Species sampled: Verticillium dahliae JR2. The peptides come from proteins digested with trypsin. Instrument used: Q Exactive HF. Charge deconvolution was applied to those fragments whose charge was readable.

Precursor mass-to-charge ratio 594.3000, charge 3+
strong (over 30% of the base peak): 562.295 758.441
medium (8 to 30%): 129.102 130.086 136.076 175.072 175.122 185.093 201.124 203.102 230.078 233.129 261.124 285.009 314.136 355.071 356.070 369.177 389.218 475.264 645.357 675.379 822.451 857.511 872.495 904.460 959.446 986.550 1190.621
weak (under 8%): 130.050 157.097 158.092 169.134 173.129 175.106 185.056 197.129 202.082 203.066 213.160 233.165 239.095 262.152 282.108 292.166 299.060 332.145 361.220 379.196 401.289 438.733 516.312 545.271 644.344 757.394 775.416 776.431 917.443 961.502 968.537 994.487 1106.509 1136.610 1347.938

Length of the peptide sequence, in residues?
16 residues in total.

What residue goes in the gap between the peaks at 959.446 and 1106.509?
The gap amounts to 147.063; the matching residue is phenylalanine (F) at residue mass 147.068.

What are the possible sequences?
DSPYKPVGDFLSNVSR
How sure: very strong
Runners-up: none in contention

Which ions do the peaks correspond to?
int. VG-CO	129.102
imm(Y)	136.076
int. VG	157.097
y1-NH3	158.092
int. PV-CO	169.134
int. LS-CO	173.129
a2	175.072
y1	175.122
b2-H2O	185.056
int. SP	185.093
int. PV	197.129
int. LS	201.124
int. SN	202.082
b2	203.066
int. PY-CO	233.129
int. PY	261.124
y2	262.152
b3-H2O	282.108
int. YK	292.166
y3	361.220
int. PVGD	369.177
int. PYK	389.218
y4	475.264
y5-NH3	545.271
y5	562.295
y6	675.379
y7	822.451
b9	959.446
y9	994.487
b10	1106.509
y11	1190.621

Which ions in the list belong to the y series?
y1, y2, y3, y4, y5, y6, y7, y9 and y11.

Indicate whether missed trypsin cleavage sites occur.
None present.

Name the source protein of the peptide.
homocitrate synthase (VDGE_30331, A0A444S0Q3), residues 44 to 59; it is shared, with other genes numbering 1.